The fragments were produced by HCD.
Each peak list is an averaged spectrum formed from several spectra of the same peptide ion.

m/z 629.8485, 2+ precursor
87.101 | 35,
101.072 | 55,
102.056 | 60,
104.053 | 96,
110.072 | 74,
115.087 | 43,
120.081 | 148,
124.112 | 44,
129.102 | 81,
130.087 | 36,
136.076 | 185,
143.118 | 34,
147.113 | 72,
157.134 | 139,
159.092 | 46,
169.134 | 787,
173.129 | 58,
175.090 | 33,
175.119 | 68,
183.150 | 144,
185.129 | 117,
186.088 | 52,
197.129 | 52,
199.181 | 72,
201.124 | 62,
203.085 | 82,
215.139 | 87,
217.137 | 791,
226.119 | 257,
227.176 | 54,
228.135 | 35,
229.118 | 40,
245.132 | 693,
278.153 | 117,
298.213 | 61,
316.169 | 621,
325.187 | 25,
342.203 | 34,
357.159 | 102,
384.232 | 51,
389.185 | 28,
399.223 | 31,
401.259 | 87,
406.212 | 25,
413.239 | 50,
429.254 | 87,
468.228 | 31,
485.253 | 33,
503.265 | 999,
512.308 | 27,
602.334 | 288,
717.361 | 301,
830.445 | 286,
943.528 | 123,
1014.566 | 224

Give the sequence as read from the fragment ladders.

A precursor at m/z 629.8485 with charge 2+ means a neutral mass of 1257.682 Da.

Take water plus a proton (19.018) as the start and read the y series from the C-terminus:
y1 147.113: +128.095 = K
y2 278.153: +131.040 = M
y3 406.212: +128.059 = Q
y4 503.265: +97.053 = P
y5 602.334: +99.069 = V
y6 717.361: +115.027 = D
y7 830.445: +113.084 = L/I
y8 943.528: +113.083 = L/I
y9 1014.566: +71.038 = A
From the last y ion up to MH+: 244.12 = a gap (could be F + P, or L/I + M, in either order)

The b-ion series, read from the N-terminus, with a start of 1.007 (one proton):
b2 245.132: +244.125 = a gap (could be F + P, or L/I + M, in either order)
b3 316.169: +71.037 = A
b4 429.254: +113.085 = L/I

Result: [244.125]ALLDVPQMK, incomplete where a mass is shown. L stands for leucine or isoleucine, which have the same mass.

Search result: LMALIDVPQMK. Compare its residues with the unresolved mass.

LM accounts for the 244.125 gap (calc. 244.125).
Total: 1257.683 Da calculated, 1257.682 Da from the precursor.

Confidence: high
Assigned peaks: 101.07 [imm(Q)], 104.05 [imm(M)], 129.10 [y1-H2O+], 130.09 [y1-NH3+], 147.11 [y1+], 157.13 [internal AL-CO], 169.13 [internal VP-CO], 175.09 [internal MA-CO], 185.13 [internal AL], 197.13 [internal VP], 199.18 [internal LI-CO], 201.12 [internal ID-CO], 203.09 [internal MA], 217.14 [a2+], 226.12 [internal PQ], 227.18 [internal LI], 229.12 [internal ID], 245.13 [b2+], 278.15 [y2+], 298.21 [internal ALI], 316.17 [b3+], 325.19 [internal VPQ], 342.20 [internal LID], 357.16 [internal PQM], 389.19 [y3-NH3+], 401.26 [a4+], 406.21 [y3+], 413.24 [internal ALID], 429.25 [b4+], 485.25 [y4-H2O+], 503.27 [y4+], 602.33 [y5+], 717.36 [y6+], 830.45 [y7+], 943.53 [y8+], 1014.57 [y9+]